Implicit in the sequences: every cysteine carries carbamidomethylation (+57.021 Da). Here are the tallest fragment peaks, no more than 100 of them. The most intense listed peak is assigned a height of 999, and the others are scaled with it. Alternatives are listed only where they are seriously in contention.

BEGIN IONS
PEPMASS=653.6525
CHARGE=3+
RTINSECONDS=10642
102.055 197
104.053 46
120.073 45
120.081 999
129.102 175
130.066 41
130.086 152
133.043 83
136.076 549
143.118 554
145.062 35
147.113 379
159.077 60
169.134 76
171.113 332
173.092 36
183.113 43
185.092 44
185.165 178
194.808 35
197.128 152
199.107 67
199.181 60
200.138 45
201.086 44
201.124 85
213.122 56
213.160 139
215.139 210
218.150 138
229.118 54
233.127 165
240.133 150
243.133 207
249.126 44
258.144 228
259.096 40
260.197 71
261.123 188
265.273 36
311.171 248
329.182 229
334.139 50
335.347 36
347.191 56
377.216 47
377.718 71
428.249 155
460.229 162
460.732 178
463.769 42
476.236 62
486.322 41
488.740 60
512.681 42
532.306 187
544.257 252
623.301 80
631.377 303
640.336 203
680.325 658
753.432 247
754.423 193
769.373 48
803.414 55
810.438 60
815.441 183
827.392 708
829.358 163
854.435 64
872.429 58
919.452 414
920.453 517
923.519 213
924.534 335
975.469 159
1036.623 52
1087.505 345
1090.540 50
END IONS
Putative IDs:
1. AVSAVLESDPYFGFEEAK (0.99)
Modified residues: none; Elemental formula: C90H131N19O30; Monoisotopic mass: 1957.9309 Da; Precursor mass error: +2.4 ppm; Bond coverage: 12 of 17; Protein: 4'-phosphopantetheine phosphatase (PANK4, Q9NVE7); Precursor neutral mass: 1957.936 Da; Order not fixed by the main ion series: A1-V2, L6-D9, P10-Y11
Marked peaks: 102.055 imm E, 120.081 imm F, 129.102 y1-H2O, 130.086 y1-NH3, 136.076 imm Y, 143.118 a2, 147.113 y1, 159.077 int(SA), 171.113 b2, 173.092 int(EA-CO), 185.165 int(VL-CO), 200.138 y2-H2O, 201.086 int(EA), 201.124 y2-NH3, 213.160 int(VL), 215.139 int(LE-CO), 218.150 y2, 233.127 int(PY-CO), 240.133 b3-H2O, 243.133 int(LE), 258.144 b3, 261.123 int(PY), 311.171 b4-H2O, 329.182 b4, 334.139 int(GFE), 347.191 y3, 428.249 b5, 476.236 y4, 544.257 y9^2, 623.301 y5, 680.325 y6, 827.392 y7, 872.429 b9, 1087.505 y9

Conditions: The sample derives from Homo sapiens. Experimental condition: material: colorectal tissue, microdissected cells (FFPE); clinical group: normal mucosa. The protease used was trypsin. Precursor fragmentation: HCD.